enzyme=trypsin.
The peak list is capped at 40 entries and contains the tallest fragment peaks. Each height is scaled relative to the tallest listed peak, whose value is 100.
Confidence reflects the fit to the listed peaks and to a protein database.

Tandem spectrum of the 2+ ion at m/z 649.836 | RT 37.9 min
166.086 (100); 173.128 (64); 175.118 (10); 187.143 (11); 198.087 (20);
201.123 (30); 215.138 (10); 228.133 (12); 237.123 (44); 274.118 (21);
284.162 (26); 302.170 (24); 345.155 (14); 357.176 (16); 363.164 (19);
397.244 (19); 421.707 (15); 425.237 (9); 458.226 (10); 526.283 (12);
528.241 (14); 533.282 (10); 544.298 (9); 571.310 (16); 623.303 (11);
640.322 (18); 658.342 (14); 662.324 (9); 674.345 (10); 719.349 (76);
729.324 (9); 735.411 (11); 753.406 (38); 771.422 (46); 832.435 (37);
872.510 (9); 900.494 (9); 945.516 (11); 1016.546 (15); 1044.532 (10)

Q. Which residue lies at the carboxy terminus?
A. Phenylalanine (F)

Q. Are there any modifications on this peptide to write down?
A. No, none to report.

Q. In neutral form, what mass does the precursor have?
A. (m/z − 1.00728) × 2 = 1297.657 Da.

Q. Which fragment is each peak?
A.
ion	m/z
y1	166.086
a2	173.128
internal LT-28	187.143
b2	201.123
internal LT	215.138
internal NL	228.133
y2	237.123
b3-18	284.162
b3	302.170
internal LEN	357.176
y4-18	363.164
b4-18	397.244
internal TLEN	458.226
b5-18	526.283
y5	528.241
b5	544.298
b6-18	640.322
b6	658.342
b7-18	753.406
b7	771.422
b10-18	1044.532

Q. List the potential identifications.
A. SLTLENLFGSAF (near certain, 99%)

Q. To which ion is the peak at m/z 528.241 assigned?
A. m/z 528.241 is y5: the last 5 residues (FGSAF), charge 1+.

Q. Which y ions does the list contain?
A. y1, y2 and y5.